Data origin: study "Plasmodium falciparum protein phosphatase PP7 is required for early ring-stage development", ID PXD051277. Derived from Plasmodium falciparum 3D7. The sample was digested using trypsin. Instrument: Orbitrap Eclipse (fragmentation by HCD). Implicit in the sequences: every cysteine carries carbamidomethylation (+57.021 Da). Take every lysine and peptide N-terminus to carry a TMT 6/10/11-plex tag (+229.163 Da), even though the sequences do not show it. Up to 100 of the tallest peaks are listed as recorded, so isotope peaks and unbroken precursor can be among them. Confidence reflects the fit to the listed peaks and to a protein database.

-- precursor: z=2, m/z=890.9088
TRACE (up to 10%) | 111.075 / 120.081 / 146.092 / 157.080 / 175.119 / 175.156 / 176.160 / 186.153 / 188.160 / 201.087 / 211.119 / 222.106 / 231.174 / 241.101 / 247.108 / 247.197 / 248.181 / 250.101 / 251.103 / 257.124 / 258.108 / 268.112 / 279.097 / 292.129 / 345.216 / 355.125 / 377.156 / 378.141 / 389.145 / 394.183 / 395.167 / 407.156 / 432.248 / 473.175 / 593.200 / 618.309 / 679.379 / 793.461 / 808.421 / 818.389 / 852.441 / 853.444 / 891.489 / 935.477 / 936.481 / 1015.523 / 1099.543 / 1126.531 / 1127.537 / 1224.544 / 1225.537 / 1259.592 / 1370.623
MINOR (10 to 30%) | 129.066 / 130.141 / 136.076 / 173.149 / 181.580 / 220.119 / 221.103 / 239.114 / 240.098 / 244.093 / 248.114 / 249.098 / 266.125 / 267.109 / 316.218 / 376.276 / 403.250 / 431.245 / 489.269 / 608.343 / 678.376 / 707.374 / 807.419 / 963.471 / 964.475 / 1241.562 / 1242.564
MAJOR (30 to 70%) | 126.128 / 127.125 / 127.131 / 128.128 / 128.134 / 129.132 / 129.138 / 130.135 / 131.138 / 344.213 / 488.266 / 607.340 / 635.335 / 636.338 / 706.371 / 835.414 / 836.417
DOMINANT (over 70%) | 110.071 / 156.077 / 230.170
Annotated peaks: 156.08 y1 | 344.21 b1 | 431.25 b2 | 488.27 b3 | 635.34 b4 | 706.37 b5 | 835.41 b6 | 963.47 b7 | 1126.53 b8 | 1241.56 b9 | 266.13 y2-18 | 267.11 y2-17 | 394.18 y3-18 | 395.17 y3-17 | 618.31 b4-17 | 818.39 b6-17 | 1224.54 b9-17 | 316.22 a1 | 403.25 a2 | 607.34 a4 | 678.38 a5 | 807.42 a6 | 935.48 a7 | 201.09 int. AE | 240.10 int. EQ-18 | 244.09 int. DQ | 251.10 int. YD-28 | 257.12 int. QQ | 258.11 int. EQ | 279.10 int. YD | 292.13 int. QY | 407.16 int. QYD | 110.07 imm(H) | 120.08 imm(F) | 136.08 imm(Y) | 230.17 whole tag | 126.13 tag reporter | 127.13 tag reporter | 127.13 tag reporter | 128.13 tag reporter | 128.13 tag reporter | 129.13 tag reporter | 129.14 tag reporter | 130.14 tag reporter | 130.14 tag reporter | 131.14 tag reporter | 111.08 imm(H)+i | 157.08 y1+i | 231.17 whole tag+i | 241.10 int. EQ-18+i | 268.11 y2-17+i | 345.22 b1+i | 432.25 b2+i | 489.27 b3+i | 608.34 a4+i | 636.34 b4+i | 679.38 a5+i | 707.37 b5+i | 808.42 a6+i | 836.42 b6+i | 936.48 a7+i | 964.48 b7+i | 1127.54 b8+i | 1225.54 b9-17+i
Best hit: NSGFAEQYDQQQH
Confidence: 99%
PTMs: only the fixed ones; Chemical formula: C73[13C]4H110N21[15N]O27; Precursor mass error: +0.9 ppm; Explained intensity: 84%; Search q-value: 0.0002; Protein: Ring-exported protein 2 (PF3D7_0936000, Q8I2G0)